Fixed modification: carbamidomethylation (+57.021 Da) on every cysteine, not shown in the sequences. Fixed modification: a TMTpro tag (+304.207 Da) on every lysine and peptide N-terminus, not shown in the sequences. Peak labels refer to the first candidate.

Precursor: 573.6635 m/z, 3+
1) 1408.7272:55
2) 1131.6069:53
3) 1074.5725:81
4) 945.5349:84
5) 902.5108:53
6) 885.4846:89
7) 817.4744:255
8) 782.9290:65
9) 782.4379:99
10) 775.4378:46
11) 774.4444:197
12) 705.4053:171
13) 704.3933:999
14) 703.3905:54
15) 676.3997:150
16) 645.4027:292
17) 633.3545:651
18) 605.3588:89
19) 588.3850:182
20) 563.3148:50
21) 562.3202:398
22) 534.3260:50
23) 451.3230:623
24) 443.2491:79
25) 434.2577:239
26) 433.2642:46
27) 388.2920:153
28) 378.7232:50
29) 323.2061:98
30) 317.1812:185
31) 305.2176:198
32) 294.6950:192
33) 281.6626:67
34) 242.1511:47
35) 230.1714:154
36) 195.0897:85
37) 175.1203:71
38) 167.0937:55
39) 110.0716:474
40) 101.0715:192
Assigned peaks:
* 101.0715 = immonium Q
* 110.0716 = immonium H
* 167.0937 = int GH-CO
* 195.0897 = int GH
* 242.1511 = int LQ
* 294.6950 = y2++
* 305.2176 = intact tag
* 323.2061 = y3++
* 378.7232 = y4-H2O++
* 434.2577 = b1+
* 443.2491 = y5-NH3++
* 451.3230 = y1+
* 534.3260 = a2+
* 562.3202 = b2+
* 588.3850 = y2+
* 605.3588 = a3+
* 633.3545 = b3+
* 645.4027 = y3+
* 676.3997 = a4+
* 704.3933 = b4+
* 774.4444 = y4+
* 817.4744 = b5+
* 885.4846 = y5-NH3+
* 902.5108 = y5+
* 945.5349 = b6+
* 1074.5725 = b7+
* 1131.6069 = b8+
First choice: EQAALQEGHK - 99%
Molecular formula: C62[13C]14H125N17[15N]4O23; Monoisotopic mass: 1717.9608 Da; Precursor error: +4.6 ppm; Taxon: Mus musculus

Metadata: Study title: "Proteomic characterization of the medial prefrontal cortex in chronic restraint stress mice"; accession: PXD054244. The sample was prepared from Mus musculus. Recorded for this sample: material: medial prefrontal cortex. Enzymatic digestion was performed using trypsin. Mass spectrometer used: Orbitrap Fusion Lumos.